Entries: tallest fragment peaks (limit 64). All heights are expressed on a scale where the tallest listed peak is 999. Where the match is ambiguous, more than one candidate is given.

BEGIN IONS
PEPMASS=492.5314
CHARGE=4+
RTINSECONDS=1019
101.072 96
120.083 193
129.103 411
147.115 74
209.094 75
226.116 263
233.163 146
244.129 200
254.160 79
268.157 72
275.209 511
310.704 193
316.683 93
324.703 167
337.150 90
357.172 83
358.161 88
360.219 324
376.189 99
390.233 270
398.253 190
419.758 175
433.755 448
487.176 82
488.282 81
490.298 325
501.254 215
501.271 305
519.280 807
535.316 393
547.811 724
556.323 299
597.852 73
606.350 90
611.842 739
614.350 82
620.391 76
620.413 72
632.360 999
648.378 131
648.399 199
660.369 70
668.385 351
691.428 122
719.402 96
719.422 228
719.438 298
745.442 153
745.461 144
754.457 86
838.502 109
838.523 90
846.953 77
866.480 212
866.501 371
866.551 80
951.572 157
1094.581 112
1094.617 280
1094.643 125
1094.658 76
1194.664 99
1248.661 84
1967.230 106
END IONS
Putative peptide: IQRHLAFIDQLIEDKK, 0.99
Elemental formula: C89H147N25O25; Calculated mass: 1966.1000 Da; Measured neutral mass: 1966.096 Da
Fragment ions:
* 632.360 = y5
* 519.280 = y4
* 611.842 = b10++
* 547.811 = b9++
* 275.209 = y2
* 433.755 = b7++
* 129.103 = y1-H2O
* 535.316 = b4
* 866.501 = b7
* 668.385 = b11++
* 490.298 = b8++
* 360.219 = b6++
* 501.271 = y4-H2O
* 719.438 = b6
* 1094.617 = b9
* 390.233 = y3
* 244.129 = internal DK
* 648.399 = b5
* 120.083 = F immonium
* 398.253 = b3
* 324.703 = b5++
* 745.442 = y6
* 838.502 = a7
* 376.189 = internal FID
* 101.072 = Q immonium
* 316.683 = y5++
* 358.161 = internal IED
* 614.350 = y5-H2O
* 488.282 = precursor-NH3++++
* 846.953 = b14++
* 147.115 = y1
* 268.157 = b4++
* 660.369 = y11++

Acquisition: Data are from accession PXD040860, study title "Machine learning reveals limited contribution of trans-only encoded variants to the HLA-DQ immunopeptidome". The sample material stems from Homo sapiens. Note that the peptides were measured with no protease digestion. Instrument: TripleTOF 5600.